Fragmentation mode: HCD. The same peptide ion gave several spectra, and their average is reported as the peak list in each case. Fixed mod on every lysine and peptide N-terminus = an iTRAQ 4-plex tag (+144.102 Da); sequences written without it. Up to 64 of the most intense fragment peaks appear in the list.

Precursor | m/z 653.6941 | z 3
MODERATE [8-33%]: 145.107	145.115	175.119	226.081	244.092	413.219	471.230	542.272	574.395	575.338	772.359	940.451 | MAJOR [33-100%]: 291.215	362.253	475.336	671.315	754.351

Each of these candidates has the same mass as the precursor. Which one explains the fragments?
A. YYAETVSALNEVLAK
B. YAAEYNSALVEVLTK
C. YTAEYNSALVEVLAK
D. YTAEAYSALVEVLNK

Option A, YYAETVSALNEVLAK.

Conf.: confident
Peak assignments:
145.107 cleaved tag
226.081 internal NE-H2O
244.092 internal NE
291.215 y1
362.253 y2
471.230 b2
475.336 y3
542.272 b3
574.395 y4
671.315 b4
754.351 b5-H2O
772.359 b5
940.451 b7-H2O